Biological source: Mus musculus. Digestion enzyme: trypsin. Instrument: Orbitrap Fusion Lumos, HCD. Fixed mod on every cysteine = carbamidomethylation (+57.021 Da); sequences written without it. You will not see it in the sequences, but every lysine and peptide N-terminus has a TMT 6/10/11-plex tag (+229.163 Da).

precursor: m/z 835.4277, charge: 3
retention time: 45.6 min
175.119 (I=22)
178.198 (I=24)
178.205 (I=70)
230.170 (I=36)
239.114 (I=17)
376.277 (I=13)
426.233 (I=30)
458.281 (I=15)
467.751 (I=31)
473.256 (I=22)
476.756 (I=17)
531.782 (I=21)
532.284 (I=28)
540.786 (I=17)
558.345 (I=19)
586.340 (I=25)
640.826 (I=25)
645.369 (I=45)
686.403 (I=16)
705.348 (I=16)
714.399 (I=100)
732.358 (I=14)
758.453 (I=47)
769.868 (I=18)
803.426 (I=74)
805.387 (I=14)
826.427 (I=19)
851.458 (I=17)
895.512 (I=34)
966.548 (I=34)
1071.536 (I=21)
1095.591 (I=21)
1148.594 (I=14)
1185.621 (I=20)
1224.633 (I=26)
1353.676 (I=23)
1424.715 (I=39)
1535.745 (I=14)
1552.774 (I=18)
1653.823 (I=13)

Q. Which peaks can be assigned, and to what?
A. y(1) at 175.119, y(4) at 532.284, y(5) at 645.369, y(6) at 758.453, y(7) at 895.512, y(8) at 966.548, y(9) at 1095.591, y(10) at 1224.633, y(11) at 1353.676, y(12) at 1424.715, y(13) at 1552.774, y(14) at 1653.823, b(2) at 473.256, b(3) at 586.340, b(4) at 714.399, b(5) at 851.458, b(5)^2 at 426.233, b(6)^2 at 476.756, b(7)^2 at 540.786, b(9)^2 at 640.826, b(10)^2 at 705.348, b(11)^2 at 769.868, b(12)^2 at 805.387, y(13)-17 at 1535.745, b(6)-18^2 at 467.751, b(7)-18^2 at 531.782, a(3) at 558.345, a(4) at 686.403, int(HT) at 239.114, whole tag at 230.170

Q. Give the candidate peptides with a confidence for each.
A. ENLQHTQAEEEAHLLTQQR
Probability correct: 99%